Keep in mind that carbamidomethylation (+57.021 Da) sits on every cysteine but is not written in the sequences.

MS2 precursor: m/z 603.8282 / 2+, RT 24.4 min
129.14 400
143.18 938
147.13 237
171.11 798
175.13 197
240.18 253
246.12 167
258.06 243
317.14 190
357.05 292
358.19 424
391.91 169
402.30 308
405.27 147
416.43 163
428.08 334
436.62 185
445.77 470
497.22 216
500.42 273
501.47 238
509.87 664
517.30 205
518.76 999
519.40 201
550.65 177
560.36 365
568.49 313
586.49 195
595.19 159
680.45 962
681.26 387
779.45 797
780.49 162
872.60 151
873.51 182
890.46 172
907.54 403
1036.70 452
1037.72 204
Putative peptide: AVEQVYDRVK
Conf.: 0.99
Close rivals: none
Formula: C53H87N15O17; Monoisotopic mass: 1205.6404 Da; Matched intensity: 60%; Precursor neutral mass: 1205.642 Da
Peak labels:
- y8++, 518.76
- y5, 680.45
- a2, 143.18
- b2, 171.11
- y6, 779.45
- y8, 1036.70
- y7, 907.54
- y1-H2O, 129.14
- y5 13C, 681.26
- b4, 428.08
- y9++, 568.49
- y3, 402.30
- y1, 147.13
- y4, 517.30
- y8 13C, 1037.72
- y7-NH3, 890.46
- y2, 246.12
- y6 13C, 780.49

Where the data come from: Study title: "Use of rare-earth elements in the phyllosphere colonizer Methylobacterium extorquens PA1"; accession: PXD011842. Sample: Methylorubrum extorquens PA1. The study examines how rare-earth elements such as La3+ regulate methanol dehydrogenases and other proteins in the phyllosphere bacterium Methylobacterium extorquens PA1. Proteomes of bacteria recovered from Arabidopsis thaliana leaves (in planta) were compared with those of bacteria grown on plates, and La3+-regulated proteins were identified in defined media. Recorded for this sample: strain: PA1; material: bacterial cells. Proteins were proteolysed with trypsin. Data were collected with HCD fragmentation on Orbitrap Fusion. The fragment scans are low resolution (about ±0.5 m/z).